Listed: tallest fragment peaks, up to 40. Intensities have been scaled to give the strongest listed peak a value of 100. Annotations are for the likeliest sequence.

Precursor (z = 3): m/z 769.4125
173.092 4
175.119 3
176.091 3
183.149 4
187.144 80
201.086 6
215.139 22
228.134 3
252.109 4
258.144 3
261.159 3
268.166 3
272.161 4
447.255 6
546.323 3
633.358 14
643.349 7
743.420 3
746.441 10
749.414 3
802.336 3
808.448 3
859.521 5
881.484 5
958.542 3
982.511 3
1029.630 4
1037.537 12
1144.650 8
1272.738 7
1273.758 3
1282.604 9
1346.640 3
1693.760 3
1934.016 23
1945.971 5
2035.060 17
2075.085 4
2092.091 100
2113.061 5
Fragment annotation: 447.26 (y3 +KD[Carbamidomethyl]K); 546.32 (y4 +V); 633.36 (y5 +S); 746.44 (y6 +I); 859.52 (y7 +L); 1029.63 (y9 +GL); 1144.65 (y10 +D); 1272.74 (y11 +K); 881.48 (y15++); 1934.02 (y17 +GD); 2035.06 (y18 +T); 2092.09 (y19 +G); 215.14 (b2 +TL); 272.16 (b3 +G); 2075.09 (y19-NH3); 1037.54 (y19-H2O++); 187.14 (a2)
Top candidate: TLGTGDFENVKDGLLISVKD[Carbamidomethyl]K
Match confidence: 0.45
Other contenders: TLGTGDFENVKDGLLISVK[Carbamidomethyl]DK, probability 0.25

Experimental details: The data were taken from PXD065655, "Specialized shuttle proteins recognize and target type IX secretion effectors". The material is from Flavobacterium johnsoniae. Conditions of this sample: strain: CJ1827 (streptomycin-resistant derivative of ATCC 17061); material: cell lysate; medium: Casitone Yeast Extract (CYE); extract: anti-GFP co-immunoprecipitation after DSSO cross-linking. The sample was digested using trypsin. Instrument: Q Exactive Plus. The software merged each recognised isotope cluster into one peak at charge 1.